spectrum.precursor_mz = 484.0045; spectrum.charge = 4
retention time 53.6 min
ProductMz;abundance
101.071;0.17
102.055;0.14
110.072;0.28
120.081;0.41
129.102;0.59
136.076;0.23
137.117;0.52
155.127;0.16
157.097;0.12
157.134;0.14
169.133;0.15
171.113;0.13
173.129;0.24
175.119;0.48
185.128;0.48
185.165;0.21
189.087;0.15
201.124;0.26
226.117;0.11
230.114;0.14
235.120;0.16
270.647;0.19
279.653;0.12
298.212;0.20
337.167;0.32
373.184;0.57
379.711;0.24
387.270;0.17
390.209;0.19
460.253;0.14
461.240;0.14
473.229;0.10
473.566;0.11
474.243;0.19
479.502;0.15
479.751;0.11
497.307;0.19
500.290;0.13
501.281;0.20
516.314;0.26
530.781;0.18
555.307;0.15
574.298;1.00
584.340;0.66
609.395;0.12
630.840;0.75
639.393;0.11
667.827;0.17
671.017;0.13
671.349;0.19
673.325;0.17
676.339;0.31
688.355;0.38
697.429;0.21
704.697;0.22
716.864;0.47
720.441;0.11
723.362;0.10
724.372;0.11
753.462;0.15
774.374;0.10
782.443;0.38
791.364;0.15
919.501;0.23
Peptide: RTDKGDLSLRC(+57.02)DELVR [99%]
Chemical formula: C78H137N27O28S | Theoretical neutral mass: 1931.9847 Da | Precursor error: +2.2 ppm | From protein: Tumor-associated calcium signal transducer 2 (TACSTD2, P09758) | Location: 135-150 | Species: Homo sapiens | Observed mass: 1931.989 Da
Labelled peaks: 574.298 is y9 2+, 630.840 is y10 2+, 373.184 is b3, 175.119 is y1, 716.864 is y12 2+, 688.355 is y11 2+, 337.167 is b6 2+, 516.314 is y4, 501.281 is b4, 474.243 is y7 2+, 270.647 is b5-H2O 2+, 530.781 is y8 2+, 387.270 is y3, 673.325 is b6, 479.502 is prec-H2O 4+, 791.364 is y6, 102.055 is imm(E), 279.653 is b5 2+, 473.566 is b12 3+ isotope, 479.751 is prec-NH3 4+, 473.229 is b12 3+

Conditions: Derived from Homo sapiens. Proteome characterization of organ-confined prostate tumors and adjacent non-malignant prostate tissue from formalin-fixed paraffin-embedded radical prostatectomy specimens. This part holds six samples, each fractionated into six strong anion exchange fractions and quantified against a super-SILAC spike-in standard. The sample: material: prostate tissue, FFPE radical prostatectomy; extract: whole cell protein extract, FASP digest; method: super-SILAC spike-in, SAX fractionation, Q Exactive. The protease used was trypsin. These are HCD spectra.